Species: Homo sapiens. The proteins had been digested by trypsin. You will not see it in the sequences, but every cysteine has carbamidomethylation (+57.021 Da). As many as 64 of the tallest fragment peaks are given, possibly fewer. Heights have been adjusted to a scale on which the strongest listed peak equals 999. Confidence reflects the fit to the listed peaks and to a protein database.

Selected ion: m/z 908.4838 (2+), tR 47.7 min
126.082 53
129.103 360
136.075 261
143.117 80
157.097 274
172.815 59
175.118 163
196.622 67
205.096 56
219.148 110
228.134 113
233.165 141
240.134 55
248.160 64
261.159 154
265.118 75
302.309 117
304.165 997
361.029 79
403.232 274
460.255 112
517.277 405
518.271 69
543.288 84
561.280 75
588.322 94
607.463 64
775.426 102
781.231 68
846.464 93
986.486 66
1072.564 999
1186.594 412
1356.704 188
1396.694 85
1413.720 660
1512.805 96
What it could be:
1. (carb)-IFVGGLNPEATEEKIR [highly likely, 90%]
PTMs: carbamylation on the N-terminus
Error: +0.2 ppm
Explained intensity: 74%
Backbone bonds with an ion: 10 of 15
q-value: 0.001
Stretches of unproven order: P8-E9, T11-I15
Fragment assignments:
126.082 53 none
129.103 360 a1
136.075 261 none
143.117 80 none
157.097 274 b1
172.815 59 none
175.118 163 y1
196.622 67 none
205.096 56 none
219.148 110 none
228.134 113 internal LN
233.165 141 none
240.134 55 none
248.160 64 none
261.159 154 none
265.118 75 none
302.309 117 none
304.165 997 b2
361.029 79 none
403.232 274 b3
460.255 112 b4
517.277 405 b5
518.271 69 none
543.288 84 none
561.280 75 none
588.322 94 none
607.463 64 none
775.426 102 y6
781.231 68 none
846.464 93 y7
986.486 66 none
1072.564 999 y9
1186.594 412 y10
1356.704 188 y12
1396.694 85 y13-NH3
1413.720 660 y13
1512.805 96 y14